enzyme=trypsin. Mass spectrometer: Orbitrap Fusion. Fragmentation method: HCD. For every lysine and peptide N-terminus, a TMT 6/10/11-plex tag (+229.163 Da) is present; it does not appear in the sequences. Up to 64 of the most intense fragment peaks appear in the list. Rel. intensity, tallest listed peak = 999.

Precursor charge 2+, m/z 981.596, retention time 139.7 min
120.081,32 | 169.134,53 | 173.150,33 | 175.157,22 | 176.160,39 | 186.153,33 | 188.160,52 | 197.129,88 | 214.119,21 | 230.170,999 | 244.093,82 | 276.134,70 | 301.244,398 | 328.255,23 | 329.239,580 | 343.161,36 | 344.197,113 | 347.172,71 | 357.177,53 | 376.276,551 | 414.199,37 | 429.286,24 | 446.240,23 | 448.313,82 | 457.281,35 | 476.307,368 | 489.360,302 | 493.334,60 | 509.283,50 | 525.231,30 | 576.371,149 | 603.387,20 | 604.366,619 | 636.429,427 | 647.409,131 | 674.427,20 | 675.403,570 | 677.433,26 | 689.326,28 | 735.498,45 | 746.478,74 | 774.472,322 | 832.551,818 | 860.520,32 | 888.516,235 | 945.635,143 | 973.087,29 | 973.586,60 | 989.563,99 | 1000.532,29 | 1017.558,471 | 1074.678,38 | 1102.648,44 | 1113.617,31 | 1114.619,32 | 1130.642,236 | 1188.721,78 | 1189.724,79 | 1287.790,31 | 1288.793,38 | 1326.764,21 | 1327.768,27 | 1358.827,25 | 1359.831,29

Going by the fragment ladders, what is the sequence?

The precursor at m/z 981.596, charge 2+, has a neutral mass of 1961.177 Da.

For the y series, read from the C-terminus and start from water plus a proton (19.018):
y1 376.276: +357.258 = K(+229.16)
y2 489.360: +113.084 = L/I
y3 636.429: +147.069 = F
y4 735.498: +99.069 = V
y5 832.551: +97.053 = P
y6 945.635: +113.084 = L/I
y7 1074.678: +129.043 = E
y8 1188.721: +114.043 = N
y9 1287.790: +99.069 = V
y10 1358.827: +71.037 = A
The whole peptide (MH+) lies 603.36 above the last y ion, matching unidentified residues

Reading from the N-terminal end, the b series starts at a proton (1.007):
b1 329.239: +328.232 = V with the terminal +229.16
b2 476.307: +147.068 = F
b3 604.366: +128.059 = Q
b4 675.403: +71.037 = A
b5 774.472: +99.069 = V
b6 888.516: +114.044 = N
b7 1017.558: +129.042 = E
b8 1130.642: +113.084 = L/I
b10 1326.764: +196.122 = possibly P + V (order not shown)
Delta (MH+ - H2O - last b): 617.41 = unidentified residues

This spectrum was matched to VFQAVNELPVFLK, which has a computed mass of 1961.176 Da. Telling L from I takes more than these masses.

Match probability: 99%
Matched peaks: 120.08 immonium F | 169.13 int(PV-CO) | 197.13 int(PV) | 214.12 int(VN) | 230.17 intact tag | 244.09 int(NE) | 276.13 int(FQ) | 301.24 a1 | 329.24 b1 | 343.16 int(VNE) | 344.20 int(PVF) | 347.17 int(FQA) | 357.18 int(NEL) | 376.28 y1 | 414.20 int(AVNE) | 446.24 int(FQAV) | 448.31 a2 | 457.28 int(LPVF) | 476.31 b2 | 489.36 y2 | 576.37 a3 | 604.37 b3 | 636.43 y3 | 647.41 a4 | 675.40 b4 | 735.50 y4 | 746.48 a5 | 774.47 b5 | 832.55 y5 | 860.52 a6 | 888.52 b6 | 945.64 y6 | 973.09 parent-NH3^2 | 973.59 parent-NH3^2 iso1 | 989.56 a7 | 1000.53 b7-NH3 | 1017.56 b7 | 1074.68 y7 | 1102.65 a8 | 1113.62 b8-NH3 | 1114.62 b8-NH3 iso1 | 1130.64 b8 | 1188.72 y8 | 1189.72 y8 iso1 | 1287.79 y9 | 1288.79 y9 iso1 | 1326.76 b10 | 1327.77 b10 iso1 | 1358.83 y10 | 1359.83 y10 iso1